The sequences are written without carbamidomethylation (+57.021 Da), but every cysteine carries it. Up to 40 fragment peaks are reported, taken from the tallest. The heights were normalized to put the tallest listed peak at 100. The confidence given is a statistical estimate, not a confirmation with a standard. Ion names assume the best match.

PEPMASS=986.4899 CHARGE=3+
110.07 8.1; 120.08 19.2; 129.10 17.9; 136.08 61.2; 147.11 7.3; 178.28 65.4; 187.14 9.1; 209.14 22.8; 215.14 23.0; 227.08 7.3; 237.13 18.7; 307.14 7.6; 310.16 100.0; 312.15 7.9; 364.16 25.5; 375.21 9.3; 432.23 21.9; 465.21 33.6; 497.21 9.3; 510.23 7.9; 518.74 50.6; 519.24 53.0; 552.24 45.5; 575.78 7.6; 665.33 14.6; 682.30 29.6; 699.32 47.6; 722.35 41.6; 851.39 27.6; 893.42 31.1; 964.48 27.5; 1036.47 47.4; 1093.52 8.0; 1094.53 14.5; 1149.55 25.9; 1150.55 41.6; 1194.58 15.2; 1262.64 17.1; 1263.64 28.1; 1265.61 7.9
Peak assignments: Imm-H at 110.07 | y1-H2O at 129.10 | y1 at 147.11 | int. IT-CO at 187.14 | a2 at 209.14 | int. IT at 215.14 | b2 at 237.13 | y2 at 307.14 | y3 at 364.16 | y4 at 465.21 | b4 at 497.21 | b7-NH3²⁺ at 510.23 | b7²⁺ at 518.74 | b7²⁺ isotope at 519.24 | y5 at 552.24 | y6 at 665.33 | b6 at 682.30 | y7 at 722.35 | y8 at 851.39 | y9 at 964.48 | b7 at 1036.47 | y10 at 1093.52 | b8 at 1149.55 | y11 at 1194.58 | b9 at 1262.64 | y12 at 1265.61
Peptide: HVMEGQK[Biotin]IITLDTATEIEGLSTGCK
Chance of being right: 90%
Elemental formula: C125H209N33O43S3 | Error: +4.5 ppm | Explained intensity: 57% | Backbone bonds with an ion: 18 of 24 | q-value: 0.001 | Protein: Transcriptional regulator Kaiso (Zbtb33, Q8BN78) | Protein positions: 406-430 | Organism: Mus musculus | Order taken from the database: H1-V2, M3-E4, G5-Q6, T10-T13

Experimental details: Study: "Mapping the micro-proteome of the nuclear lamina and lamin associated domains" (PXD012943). Organism of origin: Mus musculus. Nuclei isolated, lysed in urea, trypsin digested, biotinylated peptides enriched with anti-biotin antibody (BioSITe), C18 desalted; nanoLC-MS/MS on Orbitrap Fusion Lumos, 95 min gradient, HCD. Cleaved with trypsin. Fragmentation was done with HCD.